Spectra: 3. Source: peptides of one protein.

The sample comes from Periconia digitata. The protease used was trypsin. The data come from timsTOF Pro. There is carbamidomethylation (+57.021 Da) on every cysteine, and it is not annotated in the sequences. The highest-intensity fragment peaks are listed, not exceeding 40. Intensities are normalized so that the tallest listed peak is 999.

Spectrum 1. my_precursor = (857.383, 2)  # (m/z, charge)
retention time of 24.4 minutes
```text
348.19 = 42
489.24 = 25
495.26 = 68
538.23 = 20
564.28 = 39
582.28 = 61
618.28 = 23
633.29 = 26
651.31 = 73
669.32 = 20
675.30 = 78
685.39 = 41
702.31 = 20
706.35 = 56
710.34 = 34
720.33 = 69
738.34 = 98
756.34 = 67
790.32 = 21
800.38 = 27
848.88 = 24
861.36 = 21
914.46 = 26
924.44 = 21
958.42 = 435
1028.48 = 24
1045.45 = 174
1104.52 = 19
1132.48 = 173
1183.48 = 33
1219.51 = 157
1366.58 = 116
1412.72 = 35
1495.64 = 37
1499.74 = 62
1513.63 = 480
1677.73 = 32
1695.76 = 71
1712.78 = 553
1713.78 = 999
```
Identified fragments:
- b3, 348.19
- y4, 489.24
- b4, 495.26
- b5-H2O, 564.28
- b5, 582.28
- y5, 618.28
- b6-H2O, 651.31
- b6, 669.32
- y6, 675.30
- b7-H2O, 738.34
- b7, 756.34
- y7, 790.32
- p-NH3²⁺, 848.88
- y8, 861.36
- b9, 924.44
- y9, 958.42
- y10, 1045.45
- y11, 1132.48
- y12, 1219.51
- y13, 1366.58
- y14-H2O, 1495.64
- y14, 1513.63
Sequence: TVFFSSSPADGEEQGR
Conf.: firm, 99%

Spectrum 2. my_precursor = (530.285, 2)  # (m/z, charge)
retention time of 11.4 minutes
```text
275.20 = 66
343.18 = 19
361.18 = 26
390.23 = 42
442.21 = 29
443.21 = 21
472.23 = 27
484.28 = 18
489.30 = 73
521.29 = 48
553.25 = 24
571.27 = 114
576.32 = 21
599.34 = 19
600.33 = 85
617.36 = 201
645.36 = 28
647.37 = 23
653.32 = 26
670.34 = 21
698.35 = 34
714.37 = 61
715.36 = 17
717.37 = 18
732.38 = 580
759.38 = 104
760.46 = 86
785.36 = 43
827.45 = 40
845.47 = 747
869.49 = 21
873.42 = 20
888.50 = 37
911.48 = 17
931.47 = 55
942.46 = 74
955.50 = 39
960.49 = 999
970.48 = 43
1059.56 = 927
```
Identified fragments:
- y2, 275.20
- y3, 390.23
- b4, 443.21
- y8-NH3²⁺, 472.23
- y4, 489.30
- b5, 571.27
- y5-H2O, 599.34
- y5-NH3, 600.33
- y5, 617.36
- b6, 670.34
- y6-H2O, 714.37
- y6-NH3, 715.36
- y6, 732.38
- b7, 785.36
- y7, 845.47
- y8, 960.49
- p, 1059.56
Sequence: VDLDQVDKK
Conf.: firm, 99%

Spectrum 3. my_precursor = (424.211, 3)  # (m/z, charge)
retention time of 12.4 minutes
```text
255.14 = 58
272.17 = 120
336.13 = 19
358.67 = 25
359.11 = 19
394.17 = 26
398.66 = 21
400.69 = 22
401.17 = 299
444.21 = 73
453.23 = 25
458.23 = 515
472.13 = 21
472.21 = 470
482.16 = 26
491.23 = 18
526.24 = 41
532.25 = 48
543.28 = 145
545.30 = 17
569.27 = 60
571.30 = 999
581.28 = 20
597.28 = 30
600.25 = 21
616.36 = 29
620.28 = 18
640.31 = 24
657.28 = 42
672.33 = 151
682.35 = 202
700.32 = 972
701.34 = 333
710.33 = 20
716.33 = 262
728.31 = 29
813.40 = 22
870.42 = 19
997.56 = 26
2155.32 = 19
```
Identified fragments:
- y2-NH3, 255.14
- y2, 272.17
- b3, 401.17
- a4, 444.21
- y4, 458.23
- b4, 472.21
- b9-H2O²⁺, 491.23
- a6, 672.33
- y6-H2O, 682.35
- b6, 700.32
- b7, 813.40
- b8, 870.42
Sequence: REDAVEIGEPR
Conf.: firm, 99%

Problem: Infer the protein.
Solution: nitric oxide dioxygenase (PDIGIT_LOCUS3741, A0A9W4U6J2).

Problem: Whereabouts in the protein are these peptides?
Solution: REDAVEIGEPR (233-243), TVFFSSSPADGEEQGR (345-360), VDLDQVDKK (368-376).

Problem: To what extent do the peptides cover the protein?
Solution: 8% (36 of 426 residues).